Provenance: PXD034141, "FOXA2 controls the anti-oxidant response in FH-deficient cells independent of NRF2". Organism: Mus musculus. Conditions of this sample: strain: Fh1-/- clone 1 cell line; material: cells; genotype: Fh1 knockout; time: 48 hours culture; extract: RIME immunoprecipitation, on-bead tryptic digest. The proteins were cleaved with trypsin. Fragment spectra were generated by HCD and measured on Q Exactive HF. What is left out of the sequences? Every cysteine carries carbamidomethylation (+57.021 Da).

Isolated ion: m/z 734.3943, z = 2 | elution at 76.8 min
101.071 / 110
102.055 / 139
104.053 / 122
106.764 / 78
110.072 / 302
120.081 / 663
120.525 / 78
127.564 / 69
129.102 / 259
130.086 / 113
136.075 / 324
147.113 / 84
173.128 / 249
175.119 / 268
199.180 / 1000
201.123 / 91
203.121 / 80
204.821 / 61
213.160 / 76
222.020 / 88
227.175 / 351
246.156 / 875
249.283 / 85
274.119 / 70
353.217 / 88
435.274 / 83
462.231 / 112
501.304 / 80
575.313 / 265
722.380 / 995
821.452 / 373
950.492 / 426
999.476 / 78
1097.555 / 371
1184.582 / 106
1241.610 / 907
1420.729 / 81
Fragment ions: y1 +R 175.119, y2 +A 246.156, y4 +TD 462.231, y5 +I 575.313, y6 +F 722.380, y7 +V 821.452, y8 +E 950.492, y9 +F 1097.555, y10 +S 1184.582, y11 +G 1241.610, b2 +LL 227.175, b4-18 353.217, a2 199.180, immonium E 102.055, immonium F 120.081
Possible peptides:
  LLGSFEVFITDAR - 99%
Modified residues: none; Theoretical neutral mass: 1466.7769 Da; Share of listed intensity explained: 72%; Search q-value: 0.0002; Protein match: Ribosomal L1 domain-containing protein 1 (Rsl1d1, Q8BVY0); Protein positions: 147-159; Organism: Mus musculus; Measured neutral mass: 1466.774 Da; Residues the ladder does not order: T10-D11